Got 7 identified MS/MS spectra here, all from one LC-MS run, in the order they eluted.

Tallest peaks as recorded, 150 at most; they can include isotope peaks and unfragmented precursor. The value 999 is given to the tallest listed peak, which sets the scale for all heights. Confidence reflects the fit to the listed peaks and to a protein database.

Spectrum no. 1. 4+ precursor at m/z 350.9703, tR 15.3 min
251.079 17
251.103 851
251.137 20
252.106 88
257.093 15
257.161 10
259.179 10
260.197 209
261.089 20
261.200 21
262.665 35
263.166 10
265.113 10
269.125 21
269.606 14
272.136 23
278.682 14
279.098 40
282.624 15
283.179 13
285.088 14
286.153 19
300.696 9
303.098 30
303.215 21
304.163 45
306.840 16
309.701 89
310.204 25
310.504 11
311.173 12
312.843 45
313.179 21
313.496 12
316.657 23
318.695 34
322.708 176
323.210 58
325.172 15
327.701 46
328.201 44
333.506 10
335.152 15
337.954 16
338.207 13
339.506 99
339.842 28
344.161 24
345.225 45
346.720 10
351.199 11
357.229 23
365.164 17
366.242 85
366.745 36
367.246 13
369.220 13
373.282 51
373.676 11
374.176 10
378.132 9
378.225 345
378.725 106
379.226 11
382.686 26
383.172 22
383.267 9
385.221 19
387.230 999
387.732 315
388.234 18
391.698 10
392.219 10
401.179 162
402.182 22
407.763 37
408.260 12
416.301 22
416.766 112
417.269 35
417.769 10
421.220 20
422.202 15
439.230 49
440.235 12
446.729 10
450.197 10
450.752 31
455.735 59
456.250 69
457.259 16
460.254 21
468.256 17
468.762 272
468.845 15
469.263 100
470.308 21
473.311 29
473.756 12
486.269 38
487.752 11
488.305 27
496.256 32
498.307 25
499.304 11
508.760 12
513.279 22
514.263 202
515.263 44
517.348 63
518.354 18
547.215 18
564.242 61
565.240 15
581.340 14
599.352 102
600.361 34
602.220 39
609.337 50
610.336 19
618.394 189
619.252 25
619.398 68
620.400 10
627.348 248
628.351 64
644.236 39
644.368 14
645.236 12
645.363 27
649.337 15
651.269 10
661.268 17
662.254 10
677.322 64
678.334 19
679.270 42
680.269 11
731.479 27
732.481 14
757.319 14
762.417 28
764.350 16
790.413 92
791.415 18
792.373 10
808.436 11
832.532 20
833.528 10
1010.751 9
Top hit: KQAQITLTTIKR
P(correct): 0.90
Next best: none
Elemental formula: C61H113N19O18 | Protein's organism: Myxococcus xanthus | Neutral mass: 1399.852 Da | Order not fixed by the main ion series: K1-Q2, A3-Q4, K11-R12
Matched peaks: 303.215: y2, 416.301: y3, 517.348: y4, 259.179: y4^2+, 618.394: y5, 309.701: y5^2+, 731.479: y6, 366.242: y6^2+, 832.532: y7, 416.766: y7^2+, 473.311: y8^2+, 257.161: b2, 456.250: b4, 300.696: y5-H2O^2+, 407.763: y7-H2O^2+, 311.173: b3-NH3, 439.230: b4-NH3, 346.720: prec-NH3^4+, 310.204: y5^2+ iso1, 366.745: y6^2+ iso1, 367.246: y6^2+ iso2, 408.260: y7-H2O^2+ iso1, 417.269: y7^2+ iso1, 417.769: y7^2+ iso2, 440.235: b4-NH3 iso1, 518.354: y4 iso1, 619.398: y5 iso1, 620.400: y5 iso2, 732.481: y6 iso1

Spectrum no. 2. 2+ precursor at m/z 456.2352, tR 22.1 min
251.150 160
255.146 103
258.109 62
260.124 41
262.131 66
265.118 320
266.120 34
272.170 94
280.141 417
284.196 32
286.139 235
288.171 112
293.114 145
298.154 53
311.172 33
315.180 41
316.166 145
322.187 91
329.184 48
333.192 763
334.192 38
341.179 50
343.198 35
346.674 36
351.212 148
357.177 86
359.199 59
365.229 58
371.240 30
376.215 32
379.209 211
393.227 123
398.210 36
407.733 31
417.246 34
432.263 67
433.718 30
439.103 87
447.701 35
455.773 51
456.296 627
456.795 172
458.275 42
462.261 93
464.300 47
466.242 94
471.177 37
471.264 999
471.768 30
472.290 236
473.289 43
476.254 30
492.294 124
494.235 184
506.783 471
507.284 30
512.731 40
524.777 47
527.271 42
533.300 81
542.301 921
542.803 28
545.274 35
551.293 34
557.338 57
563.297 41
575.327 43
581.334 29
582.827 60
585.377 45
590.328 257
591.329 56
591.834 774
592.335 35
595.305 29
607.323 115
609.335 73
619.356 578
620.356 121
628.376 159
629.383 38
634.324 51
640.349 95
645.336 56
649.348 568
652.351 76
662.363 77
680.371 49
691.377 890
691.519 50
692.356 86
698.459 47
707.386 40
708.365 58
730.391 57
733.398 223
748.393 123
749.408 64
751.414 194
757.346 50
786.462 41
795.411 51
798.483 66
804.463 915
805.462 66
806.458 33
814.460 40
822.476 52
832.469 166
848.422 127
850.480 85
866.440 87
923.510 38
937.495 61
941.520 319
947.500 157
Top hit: YEFTVPR
P(correct): 0.90
Next best: none
Elemental formula: C43H62N10O12 | Protein's organism: Myxococcus xanthus | Neutral mass: 910.456 Da | Order not fixed by the main ion series: P6-R7
Matched peaks: 272.170: y2, 371.240: y3, 472.290: y4, 619.356: y5, 748.393: y6, 293.114: b2, 255.146: y2-NH3, 730.391: y6-H2O, 265.118: a2, 266.120: a2 iso1, 473.289: y4 iso1, 620.356: y5 iso1
Further peaks fit a co-eluting peptide: ADVAAHITGTVWK/3 at m/z 456.91, with 286.139: b3, 333.192: y2, 357.177: b4, 432.263: y3, 590.328: y5, 691.377: y6, 804.463: y7, 941.520: y8

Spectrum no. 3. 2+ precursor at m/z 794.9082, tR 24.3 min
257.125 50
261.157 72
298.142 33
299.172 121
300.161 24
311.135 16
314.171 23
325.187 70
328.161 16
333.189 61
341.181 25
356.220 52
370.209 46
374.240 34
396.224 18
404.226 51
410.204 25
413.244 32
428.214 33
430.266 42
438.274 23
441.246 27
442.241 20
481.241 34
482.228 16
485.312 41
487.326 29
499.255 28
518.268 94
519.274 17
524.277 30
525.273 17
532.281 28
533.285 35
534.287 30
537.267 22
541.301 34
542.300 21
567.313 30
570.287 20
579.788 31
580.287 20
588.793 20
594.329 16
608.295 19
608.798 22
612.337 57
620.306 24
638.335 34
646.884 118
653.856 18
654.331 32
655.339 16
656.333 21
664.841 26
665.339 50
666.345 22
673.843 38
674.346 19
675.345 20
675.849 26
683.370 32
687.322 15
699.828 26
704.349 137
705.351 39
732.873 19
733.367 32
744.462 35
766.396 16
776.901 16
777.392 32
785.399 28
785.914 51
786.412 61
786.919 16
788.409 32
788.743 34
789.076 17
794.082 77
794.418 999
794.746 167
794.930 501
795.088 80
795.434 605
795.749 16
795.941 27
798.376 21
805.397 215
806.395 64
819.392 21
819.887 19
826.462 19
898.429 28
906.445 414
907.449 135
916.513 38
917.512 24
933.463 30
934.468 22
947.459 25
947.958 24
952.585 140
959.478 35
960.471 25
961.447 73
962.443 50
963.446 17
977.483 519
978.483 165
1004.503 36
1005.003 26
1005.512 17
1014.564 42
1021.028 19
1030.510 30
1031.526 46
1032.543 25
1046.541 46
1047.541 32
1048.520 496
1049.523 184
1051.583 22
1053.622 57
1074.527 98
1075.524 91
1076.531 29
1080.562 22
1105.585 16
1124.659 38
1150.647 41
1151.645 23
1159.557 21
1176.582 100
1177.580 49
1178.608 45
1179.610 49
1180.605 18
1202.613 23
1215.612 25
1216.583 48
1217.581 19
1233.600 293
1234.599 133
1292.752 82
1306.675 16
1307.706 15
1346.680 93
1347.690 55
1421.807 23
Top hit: LELGQAATTWNASAR
P(correct): 0.99
Next best: none
Elemental formula: C68H109N21O23 | Protein's organism: Myxococcus xanthus | Neutral mass: 1587.802 Da | Order not fixed by the main ion series: L1-E2, S13-R15
Matched peaks: 333.189: y3, 404.226: y4, 518.268: y5, 704.349: y6, 805.397: y7, 906.445: y8, 977.483: y9, 1048.520: y10, 1176.582: y11, 588.793: y11^2+, 1233.600: y12, 1346.680: y13, 673.843: y13^2+, 356.220: b3, 413.244: b4, 541.301: b5, 612.337: b6, 683.370: b7, 687.322: y6-NH3, 959.478: y9-H2O, 1030.510: y10-H2O, 1159.557: y11-NH3, 579.788: y11-H2O^2+, 1216.583: y12-NH3, 608.295: y12-H2O^2+, 664.841: y13-H2O^2+, 665.339: y13-NH3^2+, 524.277: b5-NH3, 594.329: b6-H2O, 257.125: GQA internal, 299.172: LGQ internal, 328.161: GQAA internal, 370.209: LGQA internal, 428.214: ELGQ internal, 519.274: y5 iso1, 542.300: b5 iso1, 580.287: y11-H2O^2+ iso1, 608.798: y12-H2O^2+ iso1, 674.346: y13^2+ iso1, 705.351: y6 iso1, 806.395: y7 iso1, 907.449: y8 iso1, 978.483: y9 iso1, 1049.523: y10 iso1, 1177.580: y11 iso1, 1217.581: y12-NH3 iso1, 1234.599: y12 iso1, 1347.690: y13 iso1
Further peaks fit a co-eluting peptide: EVGRPDGSYIKFDGNSAVLINK/3 at m/z 793.75, with 261.157: y2, 374.240: y3, 442.241: b4, 487.326: y4, 744.462: y7, 798.376: b8, 1074.527: b10, 1202.613: b11

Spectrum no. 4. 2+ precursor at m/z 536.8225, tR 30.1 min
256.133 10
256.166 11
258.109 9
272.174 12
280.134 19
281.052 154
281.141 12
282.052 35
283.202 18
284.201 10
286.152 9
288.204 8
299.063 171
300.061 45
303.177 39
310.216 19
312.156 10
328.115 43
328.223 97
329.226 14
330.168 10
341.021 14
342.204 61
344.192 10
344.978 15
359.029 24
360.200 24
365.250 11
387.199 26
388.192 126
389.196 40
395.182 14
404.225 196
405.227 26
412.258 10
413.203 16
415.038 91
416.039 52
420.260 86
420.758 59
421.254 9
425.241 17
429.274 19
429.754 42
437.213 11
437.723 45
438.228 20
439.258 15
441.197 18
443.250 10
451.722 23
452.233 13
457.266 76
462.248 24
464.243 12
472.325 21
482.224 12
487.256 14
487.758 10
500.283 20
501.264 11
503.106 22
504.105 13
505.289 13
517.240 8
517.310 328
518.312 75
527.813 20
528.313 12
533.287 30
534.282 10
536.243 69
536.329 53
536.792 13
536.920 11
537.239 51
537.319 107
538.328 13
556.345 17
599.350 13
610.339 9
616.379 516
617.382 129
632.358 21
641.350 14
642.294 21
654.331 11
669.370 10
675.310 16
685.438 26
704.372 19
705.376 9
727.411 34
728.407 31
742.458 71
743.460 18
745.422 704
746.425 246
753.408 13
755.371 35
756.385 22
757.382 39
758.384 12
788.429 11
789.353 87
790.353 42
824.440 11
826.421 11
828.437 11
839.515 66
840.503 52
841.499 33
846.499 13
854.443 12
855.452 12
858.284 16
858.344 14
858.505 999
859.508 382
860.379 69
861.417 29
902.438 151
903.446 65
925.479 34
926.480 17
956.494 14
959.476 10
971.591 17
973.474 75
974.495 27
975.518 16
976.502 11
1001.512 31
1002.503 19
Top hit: TLLEVLTQR
P(correct): 0.99
Next best: none
Elemental formula: C47H85N13O15 | Protein's organism: Myxococcus xanthus | Neutral mass: 1071.630 Da | Order not fixed by the main ion series: Q8-R9
Matched peaks: 303.177: y2, 404.225: y3, 517.310: y4, 616.379: y5, 745.422: y6, 858.505: y7, 429.754: y7^2+, 971.591: y8, 328.223: b3, 457.266: b4, 286.152: y2-NH3, 387.199: y3-NH3, 500.283: y4-NH3, 599.350: y5-NH3, 727.411: y6-H2O, 310.216: b3-H2O, 439.258: b4-H2O, 429.274: a4, 527.813: prec-H2O^2+, 342.204: LEV internal, 443.250: EVLT internal, 329.226: b3 iso1, 405.227: y3 iso1, 518.312: y4 iso1, 528.313: prec-H2O^2+ iso1, 617.382: y5 iso1, 746.425: y6 iso1, 859.508: y7 iso1

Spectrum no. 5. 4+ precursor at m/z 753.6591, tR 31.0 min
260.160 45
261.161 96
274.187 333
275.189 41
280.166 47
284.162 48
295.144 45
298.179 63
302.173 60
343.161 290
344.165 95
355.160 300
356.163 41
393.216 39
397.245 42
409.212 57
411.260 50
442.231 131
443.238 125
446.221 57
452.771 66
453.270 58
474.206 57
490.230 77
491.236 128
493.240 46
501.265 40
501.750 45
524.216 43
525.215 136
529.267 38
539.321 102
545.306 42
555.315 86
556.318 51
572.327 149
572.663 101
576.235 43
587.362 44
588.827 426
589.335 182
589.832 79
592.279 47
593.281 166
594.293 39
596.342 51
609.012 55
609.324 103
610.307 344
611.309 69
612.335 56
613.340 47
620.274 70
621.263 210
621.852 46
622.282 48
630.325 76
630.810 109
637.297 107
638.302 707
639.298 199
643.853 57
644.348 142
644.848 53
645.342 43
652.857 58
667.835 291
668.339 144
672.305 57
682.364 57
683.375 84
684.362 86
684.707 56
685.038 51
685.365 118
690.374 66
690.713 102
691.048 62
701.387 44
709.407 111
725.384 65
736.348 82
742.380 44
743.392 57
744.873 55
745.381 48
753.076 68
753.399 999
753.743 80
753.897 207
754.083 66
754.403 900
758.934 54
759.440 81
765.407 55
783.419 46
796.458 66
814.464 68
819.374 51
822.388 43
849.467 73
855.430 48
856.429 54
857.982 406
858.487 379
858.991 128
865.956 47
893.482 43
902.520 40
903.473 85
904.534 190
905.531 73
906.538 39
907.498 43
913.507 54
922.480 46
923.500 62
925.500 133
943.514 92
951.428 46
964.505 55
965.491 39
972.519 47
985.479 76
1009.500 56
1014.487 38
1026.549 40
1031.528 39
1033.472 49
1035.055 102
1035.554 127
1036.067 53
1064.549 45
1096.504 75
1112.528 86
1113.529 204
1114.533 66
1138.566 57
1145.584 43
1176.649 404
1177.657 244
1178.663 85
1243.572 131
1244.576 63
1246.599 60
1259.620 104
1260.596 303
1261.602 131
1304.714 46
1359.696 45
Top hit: TVTLGGTALEPEQPTVLQPGVQLHVGDVR
P(correct): 0.90
Next best: none
Elemental formula: C132H219N37O43 | Protein's organism: Myxococcus xanthus | Neutral mass: 3010.607 Da | Order not fixed by the main ion series: T1-T3, L4-A8, P11-Q13, P14-T15, P19-V21, Q22-L23, V25-D27, V28-R29
Matched peaks: 274.187: y2, 545.306: y5, 682.364: y6, 923.500: y8, 1176.649: y11, 588.827: y11^2+, 1304.714: y12, 652.857: y12^2+, 709.407: y13^2+, 758.934: y14^2+, 857.982: y16^2+, 572.327: y16^3+, 1035.055: y19^2+, 690.374: y19^3+, 302.173: b3, 701.387: b8, 814.464: b9, 943.514: b10, 643.853: y12-H2O^2+, 644.348: y12-NH3^2+, 849.467: y16-NH3^2+, 913.507: y17-NH3^2+, 1026.549: y19-NH3^2+, 284.162: b3-H2O, 397.245: b4-H2O, 612.335: b7-H2O, 683.375: b8-H2O, 796.458: b9-H2O, 925.500: b10-H2O, 280.166: PTV-H2O internal, 298.179: PTV internal, 355.160: PEQ internal, 411.260: PTVL internal, 539.321: PTVLQ internal, 275.189: y2 iso1, 356.163: PEQ internal iso1, 572.663: y16^3+ iso1, 644.848: y12-NH3^2+ iso1, 690.713: y19^3+ iso1, 691.048: y19^3+ iso2, 759.440: y14^2+ iso1, 858.487: y16^2+ iso1, 858.991: y16^2+ iso2, 1035.554: y19^2+ iso1, 1177.657: y11 iso1, 1178.663: y11 iso2

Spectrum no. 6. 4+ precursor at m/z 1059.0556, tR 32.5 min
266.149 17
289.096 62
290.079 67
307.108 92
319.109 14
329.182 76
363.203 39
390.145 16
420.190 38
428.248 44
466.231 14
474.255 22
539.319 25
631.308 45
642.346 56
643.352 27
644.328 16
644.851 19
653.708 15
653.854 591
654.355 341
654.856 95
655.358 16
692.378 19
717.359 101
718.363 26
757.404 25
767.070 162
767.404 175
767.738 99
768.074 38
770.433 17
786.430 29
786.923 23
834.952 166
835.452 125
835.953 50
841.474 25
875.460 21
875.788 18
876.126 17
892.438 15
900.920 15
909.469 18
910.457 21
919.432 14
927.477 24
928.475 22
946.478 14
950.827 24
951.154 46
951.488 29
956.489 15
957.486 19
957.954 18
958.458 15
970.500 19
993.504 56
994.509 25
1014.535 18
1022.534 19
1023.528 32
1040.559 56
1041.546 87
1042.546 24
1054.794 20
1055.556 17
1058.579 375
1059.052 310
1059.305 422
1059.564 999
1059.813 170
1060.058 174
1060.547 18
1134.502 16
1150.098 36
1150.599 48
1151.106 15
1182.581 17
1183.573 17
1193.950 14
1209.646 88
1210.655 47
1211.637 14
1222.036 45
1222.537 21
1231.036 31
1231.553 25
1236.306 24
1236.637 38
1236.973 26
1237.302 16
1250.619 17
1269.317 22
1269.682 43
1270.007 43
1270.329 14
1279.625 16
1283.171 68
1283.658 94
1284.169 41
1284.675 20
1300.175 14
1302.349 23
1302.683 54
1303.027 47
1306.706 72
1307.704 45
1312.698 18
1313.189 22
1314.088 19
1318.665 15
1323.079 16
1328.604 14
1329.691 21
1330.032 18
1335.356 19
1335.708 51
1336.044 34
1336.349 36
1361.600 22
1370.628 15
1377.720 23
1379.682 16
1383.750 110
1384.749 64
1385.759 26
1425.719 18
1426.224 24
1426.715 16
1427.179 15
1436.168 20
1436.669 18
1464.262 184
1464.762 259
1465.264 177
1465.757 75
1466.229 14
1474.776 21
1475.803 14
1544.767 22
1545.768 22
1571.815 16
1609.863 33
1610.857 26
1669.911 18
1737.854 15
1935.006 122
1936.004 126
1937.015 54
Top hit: TQVVVETLERLDPEPLDPKEFEPPPAPPAAEAKPAPETK
P(correct): 0.99
Next best: none
Elemental formula: C191H302N46O62 | Protein's organism: Myxococcus xanthus | Neutral mass: 4232.193 Da | Order not fixed by the main ion series: T1-Q2, E6-T7, L8-D12, P13-E14, P15-D17, P18-E22, P28-A29, A30-E31, P34-A35, P36-K39
Matched peaks: 474.255: y4, 642.346: y6, 770.433: y7, 841.474: y8, 1041.546: y10, 1209.646: y12, 1306.706: y13, 653.854: y13^2+, 1377.720: y14, 1474.776: y15, 1571.815: y16, 786.430: y16^2+, 834.952: y17^2+, 1150.098: y22^2+, 767.070: y22^3+, 1312.698: y25^2+, 875.460: y25^3+, 1425.719: y27^2+, 950.827: y27^3+, 1236.306: y34^3+, 1269.317: y35^3+, 1302.349: y36^3+, 1335.356: y37^3+, 329.182: b3, 428.248: b4, 757.404: b7, 1383.750: b12, 692.378: b12^2+, 1609.863: b14, 1935.006: b17, 1283.171: b22^2+, 1464.262: b26^2+, 1023.528: y10-H2O, 644.851: y13-H2O^2+, 1054.794: prec-NH3^4+, 1059.052: prec^4+, 266.149: PPA internal, 363.203: PPPA internal, 466.231: PPAAE internal, 631.308: PKEFE internal, 643.352: y6 iso1, 654.355: y13^2+ iso1, 654.856: y13^2+ iso2, 655.358: y13^2+ iso3, 767.404: y22^3+ iso1, 767.738: y22^3+ iso2, 768.074: y22^3+ iso3, 835.452: y17^2+ iso1, 835.953: y17^2+ iso2, 875.788: y25^3+ iso1, 876.126: y25^3+ iso2, 951.154: y27^3+ iso1, 951.488: y27^3+ iso2, 1042.546: y10 iso1, 1059.305: prec^4+ iso1, 1059.564: prec^4+ iso2, 1059.813: prec^4+ iso3, 1150.599: y22^2+ iso1, 1151.106: y22^2+ iso2, 1210.655: y12 iso1, 1236.637: y34^3+ iso1, 1236.973: y34^3+ iso2, 1237.302: y34^3+ iso3, 1302.683: y36^3+ iso1, 1303.027: y36^3+ iso2, 1307.704: y13 iso1, 1313.189: y25^2+ iso1, 1384.749: b12 iso1, 1385.759: b12 iso2, 1426.224: y27^2+ iso1, 1426.715: y27^2+ iso2, 1464.762: b26^2+ iso1, 1465.264: b26^2+ iso2, 1465.757: b26^2+ iso3, 1610.857: b14 iso1, 1936.004: b17 iso1, 1937.015: b17 iso2

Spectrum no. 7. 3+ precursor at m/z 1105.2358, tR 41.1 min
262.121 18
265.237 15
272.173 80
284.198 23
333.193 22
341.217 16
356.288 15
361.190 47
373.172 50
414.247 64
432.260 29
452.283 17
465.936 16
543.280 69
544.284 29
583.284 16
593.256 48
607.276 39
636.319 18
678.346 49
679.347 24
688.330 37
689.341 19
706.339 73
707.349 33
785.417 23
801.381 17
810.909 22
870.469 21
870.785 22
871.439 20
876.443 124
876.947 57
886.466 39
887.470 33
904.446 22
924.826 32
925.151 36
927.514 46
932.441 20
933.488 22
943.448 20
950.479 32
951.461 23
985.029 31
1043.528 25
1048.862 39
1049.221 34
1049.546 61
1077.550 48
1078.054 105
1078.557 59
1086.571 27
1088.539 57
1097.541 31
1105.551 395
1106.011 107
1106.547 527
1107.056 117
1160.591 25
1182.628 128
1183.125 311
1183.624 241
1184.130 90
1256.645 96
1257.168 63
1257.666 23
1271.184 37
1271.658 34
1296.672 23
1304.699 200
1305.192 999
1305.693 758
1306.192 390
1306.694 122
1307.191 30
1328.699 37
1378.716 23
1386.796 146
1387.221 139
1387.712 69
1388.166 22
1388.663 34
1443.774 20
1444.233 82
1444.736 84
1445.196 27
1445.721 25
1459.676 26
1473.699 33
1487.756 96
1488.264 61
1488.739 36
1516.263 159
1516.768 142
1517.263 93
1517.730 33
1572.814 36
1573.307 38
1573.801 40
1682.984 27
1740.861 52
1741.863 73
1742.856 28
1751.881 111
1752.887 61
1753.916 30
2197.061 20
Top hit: VALGSDYPFPLGEDRPGTLIESLTELEPAAR
P(correct): 0.90
Next best: none
Elemental formula: C148H233N37O49 | Protein's organism: Myxococcus xanthus | Neutral mass: 3312.686 Da | Order not fixed by the main ion series: V1-L3, S5-D6, P8-F9, P10-L11, G12-L19, I20-E21, S22-L23, E25-E27, P28-R31
Matched peaks: 414.247: y4, 785.417: y7, 886.466: y8, 1086.571: y10, 1328.699: y12, 1077.550: y20^2+, 1182.628: y22^2+, 1304.699: y24^2+, 284.198: b3, 341.217: b4, 543.280: b6, 706.339: b7, 950.479: b9, 1160.591: b11, 688.330: b7-H2O, 932.441: b9-H2O, 1256.645: b24-NH3^2+, 678.346: a7, 544.284: b6 iso1, 679.347: a7 iso1, 707.349: b7 iso1, 887.470: y8 iso1, 1078.054: y20^2+ iso1, 1078.557: y20^2+ iso2, 1183.125: y22^2+ iso1, 1183.624: y22^2+ iso2, 1184.130: y22^2+ iso3

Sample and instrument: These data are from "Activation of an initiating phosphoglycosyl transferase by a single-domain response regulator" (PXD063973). In terms of species, the sample is from Myxococcus xanthus DK 1622. The study asks how the phosphorylated single-domain response regulator EpsW activates exopolysaccharide biosynthesis in Myxococcus xanthus. It compares whole-cell proteomes of an epsW deletion mutant and wild type, and uses MiniTurbo proximity labelling (mTurbo-EpsW versus an sfGFP-mTurbo control) in wild type, difE and difD difG mutant backgrounds to find EpsW interaction partners. The sample: strain: DK1622 background; material: cells. Enzymatic digestion was performed using trypsin. Acquisition details: instrument Orbitrap Exploris 480, fragmentation HCD.